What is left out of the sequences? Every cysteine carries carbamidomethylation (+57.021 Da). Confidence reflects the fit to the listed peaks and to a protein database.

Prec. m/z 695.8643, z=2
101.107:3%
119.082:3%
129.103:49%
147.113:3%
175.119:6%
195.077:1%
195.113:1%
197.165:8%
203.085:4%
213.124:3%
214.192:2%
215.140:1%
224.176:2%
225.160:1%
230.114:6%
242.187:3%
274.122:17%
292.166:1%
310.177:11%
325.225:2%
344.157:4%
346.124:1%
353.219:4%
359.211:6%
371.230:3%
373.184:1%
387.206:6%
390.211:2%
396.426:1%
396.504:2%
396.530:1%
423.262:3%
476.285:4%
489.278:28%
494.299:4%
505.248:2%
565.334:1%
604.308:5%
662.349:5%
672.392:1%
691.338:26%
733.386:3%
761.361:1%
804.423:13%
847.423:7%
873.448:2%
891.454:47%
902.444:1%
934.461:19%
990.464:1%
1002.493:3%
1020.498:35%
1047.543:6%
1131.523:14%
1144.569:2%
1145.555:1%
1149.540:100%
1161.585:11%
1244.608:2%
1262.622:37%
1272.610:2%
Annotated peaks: y1 at 175.119 | y3 at 390.211 | y4 at 489.278 | y5 at 604.308 | y6 at 691.338 | y7 at 804.423 | y8 at 891.454 | y9 at 1020.498 | y10 at 1149.540 | y11 at 1262.622 | b2 at 242.187 | b3 at 371.230 | b8 at 902.444 | y3-NH3 at 373.184 | y8-H2O at 873.448 | y9-H2O at 1002.493 | y10-H2O at 1131.523 | y11-H2O at 1244.608 | b2-H2O at 224.176 | b2-NH3 at 225.160 | b3-H2O at 353.219 | a1 at 101.107 | a2 at 214.192 | internal EES at 346.124
Candidates: {"KIEESISDVNTR": "99%"}
Mods: none
Elemental formula: C57H99N17O23
Bond coverage: 10 of 11
Protein: Uncharacterized protein (FUT82_04485, A0A0B7GW31)
Residues: 918-929
Residues whose order the peaks leave open: N10-T11
Likely co-fragmented peptide: TQNLSNAGESTIR/2 at m/z 695.85, with b2 at 230.114 | b3 at 344.157 | y4 at 476.285 | y6 at 662.349 | y7 at 733.386 | y8 at 847.423 | y9 at 934.461 | y10 at 1047.543 | y11 at 1161.585

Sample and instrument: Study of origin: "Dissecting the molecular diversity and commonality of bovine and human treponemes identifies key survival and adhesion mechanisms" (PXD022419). Conditions of this sample: organism: Treponema phagedenis; material: cell pellet. Protein digestion was performed with trypsin. The measurements were made on Q Exactive.